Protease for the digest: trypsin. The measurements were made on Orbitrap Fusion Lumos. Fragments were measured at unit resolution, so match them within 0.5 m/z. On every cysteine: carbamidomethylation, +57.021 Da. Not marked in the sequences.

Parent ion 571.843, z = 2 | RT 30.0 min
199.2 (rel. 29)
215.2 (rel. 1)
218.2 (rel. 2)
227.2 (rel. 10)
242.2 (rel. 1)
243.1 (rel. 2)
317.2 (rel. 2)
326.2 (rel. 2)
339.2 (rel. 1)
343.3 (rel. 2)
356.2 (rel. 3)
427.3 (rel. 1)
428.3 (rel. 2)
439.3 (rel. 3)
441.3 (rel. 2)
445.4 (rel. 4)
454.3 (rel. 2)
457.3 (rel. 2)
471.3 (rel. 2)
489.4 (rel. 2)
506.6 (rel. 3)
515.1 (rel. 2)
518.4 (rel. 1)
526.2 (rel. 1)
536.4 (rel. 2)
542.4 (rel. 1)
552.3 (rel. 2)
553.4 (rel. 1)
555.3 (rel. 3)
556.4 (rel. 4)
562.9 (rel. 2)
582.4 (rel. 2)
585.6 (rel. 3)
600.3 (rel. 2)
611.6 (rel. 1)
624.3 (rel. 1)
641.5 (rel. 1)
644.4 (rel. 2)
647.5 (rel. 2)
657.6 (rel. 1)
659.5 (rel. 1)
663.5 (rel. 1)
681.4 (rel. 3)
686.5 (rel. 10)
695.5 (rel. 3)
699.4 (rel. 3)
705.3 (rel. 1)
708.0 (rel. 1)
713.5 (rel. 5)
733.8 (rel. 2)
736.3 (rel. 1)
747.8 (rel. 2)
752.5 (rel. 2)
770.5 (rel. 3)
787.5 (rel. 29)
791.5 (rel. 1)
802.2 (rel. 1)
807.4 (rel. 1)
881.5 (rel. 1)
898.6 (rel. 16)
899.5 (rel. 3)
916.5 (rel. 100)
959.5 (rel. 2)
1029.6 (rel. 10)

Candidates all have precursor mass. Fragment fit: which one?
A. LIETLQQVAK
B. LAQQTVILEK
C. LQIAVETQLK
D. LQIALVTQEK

(A)

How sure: 99%
Assigned peaks: 199.2 a2, 218.2 y2, 227.2 b2, 317.2 y3, 356.2 b3, 428.3 y4-NH3, 439.3 b4-H2O, 445.4 y4, 457.3 b4, 552.3 b5-H2O, 555.3 y5-H2O, 556.4 y5-NH3, 562.9 parent-H2O++, 681.4 b6-NH3, 686.5 y6, 770.5 y7-NH3, 787.5 y7, 898.6 y8-H2O, 916.5 y8, 1029.6 y9